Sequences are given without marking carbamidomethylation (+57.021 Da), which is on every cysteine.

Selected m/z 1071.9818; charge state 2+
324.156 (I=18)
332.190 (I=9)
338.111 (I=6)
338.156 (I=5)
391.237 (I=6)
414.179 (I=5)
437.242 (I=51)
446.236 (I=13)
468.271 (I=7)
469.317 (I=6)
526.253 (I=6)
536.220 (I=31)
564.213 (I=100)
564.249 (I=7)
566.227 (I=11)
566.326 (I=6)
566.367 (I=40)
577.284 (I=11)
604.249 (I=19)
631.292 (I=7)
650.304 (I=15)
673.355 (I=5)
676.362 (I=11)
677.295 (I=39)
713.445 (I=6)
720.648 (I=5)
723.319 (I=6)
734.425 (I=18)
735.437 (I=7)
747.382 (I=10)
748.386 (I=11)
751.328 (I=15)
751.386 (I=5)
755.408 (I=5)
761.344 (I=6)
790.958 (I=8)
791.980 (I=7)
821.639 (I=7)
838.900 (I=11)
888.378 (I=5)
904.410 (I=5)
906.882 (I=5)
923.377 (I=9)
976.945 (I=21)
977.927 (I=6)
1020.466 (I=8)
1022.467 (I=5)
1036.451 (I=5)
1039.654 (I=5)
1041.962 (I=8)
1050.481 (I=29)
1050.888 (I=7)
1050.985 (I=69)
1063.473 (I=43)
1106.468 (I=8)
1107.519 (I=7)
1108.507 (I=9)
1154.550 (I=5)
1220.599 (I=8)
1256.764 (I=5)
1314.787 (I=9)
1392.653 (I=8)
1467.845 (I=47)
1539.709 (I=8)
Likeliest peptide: [Carbamyl]-FFEHFGDLSSADAVMNNAK 90%
Modifications: carbamylation on the N-terminus; Chemical formula: C94H135N25O31S; Error: +0.6 ppm; Explained intensity: 24%; Backbone bonds with an ion: 12 of 18; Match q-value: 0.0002; Observed mass: 2141.949 Da
What each peak is:
y3: 332.190
y4: 446.236
y5: 577.284
y7: 747.382
y10: 1020.466
y11: 1107.519
y12: 1220.599
y14: 1392.653
y15: 1539.709
y16 2+: 838.900
y18 2+: 976.945
b2: 338.156
b4: 604.249
b5: 751.328
b7: 923.377
b8: 1036.451
y15-H2O 2+: 761.344
parent-NH3 2+: 1063.473
int FEH: 414.179

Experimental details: Species of origin: Ovis aries. Proteomic profiling of biodegradable small-diameter tissue-engineered vascular grafts explanted from the sheep carotid artery after long-term implantation, to find molecular signatures of graft remodelling or failure. Grafts are compared with intact contralateral carotid arteries from the same animals. Proteins were subjected to digestion with trypsin. Instrument for these spectra: timsTOF Pro.